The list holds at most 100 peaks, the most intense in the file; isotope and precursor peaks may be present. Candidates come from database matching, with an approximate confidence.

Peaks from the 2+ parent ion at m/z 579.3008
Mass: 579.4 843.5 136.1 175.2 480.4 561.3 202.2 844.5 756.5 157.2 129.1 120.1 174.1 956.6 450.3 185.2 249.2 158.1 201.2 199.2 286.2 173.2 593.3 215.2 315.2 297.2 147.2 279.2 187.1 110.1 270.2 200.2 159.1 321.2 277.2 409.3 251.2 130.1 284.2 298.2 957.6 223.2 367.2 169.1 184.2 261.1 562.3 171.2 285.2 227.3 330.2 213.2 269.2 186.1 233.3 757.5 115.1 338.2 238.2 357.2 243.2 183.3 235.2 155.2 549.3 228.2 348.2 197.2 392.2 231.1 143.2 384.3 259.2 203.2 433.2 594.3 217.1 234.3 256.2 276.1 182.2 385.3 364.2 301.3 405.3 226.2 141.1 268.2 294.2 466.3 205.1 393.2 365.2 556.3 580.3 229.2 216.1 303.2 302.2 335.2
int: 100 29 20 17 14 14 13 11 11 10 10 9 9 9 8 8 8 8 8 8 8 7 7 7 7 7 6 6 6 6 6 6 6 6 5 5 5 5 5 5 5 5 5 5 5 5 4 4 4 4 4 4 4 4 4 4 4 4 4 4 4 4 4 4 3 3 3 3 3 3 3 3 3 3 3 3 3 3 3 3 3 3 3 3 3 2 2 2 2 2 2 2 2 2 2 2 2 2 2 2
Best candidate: NSLSYIAAYR (prob. 99%)
Modifications: none | Formula: C52H80N14O16 | Precursor error: -0.5 ppm | Bond coverage: 8 of 9 | Protein: Dolichyl-diphosphooligosaccharide--protein glycosyltransferase subunit 1 (Rpn1, A0A7M6UGK8) | Protein's organism: Apis mellifera | Measured neutral mass: 1156.587 Da | Order not shown by the fragments: N1-S2
Matched peaks: [(136.1, "imm. Y"), (157.2, "y1-H2O"), (174.1, "a2"), (175.2, "y1"), (184.2, "b2-H2O"), (185.2, "b2-NH3"), (202.2, "b2"), (297.2, "b3-H2O"), (315.2, "b3"), (321.2, "y2-NH3"), (338.2, "y2"), (384.3, "b4-H2O"), (392.2, "y3-NH3"), (409.3, "y3"), (480.4, "y4"), (593.3, "y5"), (594.3, "y5 13C"), (756.5, "y6"), (757.5, "y6 13C"), (843.5, "y7"), (844.5, "y7 13C"), (956.6, "y8"), (957.6, "y8 13C")]

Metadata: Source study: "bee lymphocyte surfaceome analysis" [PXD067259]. The sample material stems from Apis mellifera. Sample conditions: material: hemocytes; extract: cell-surface tryptic shaving peptides. Enzyme used for proteolysis: trypsin. Setup: Orbitrap Exploris 240, HCD. The fragment scans are low resolution (about ±0.5 m/z).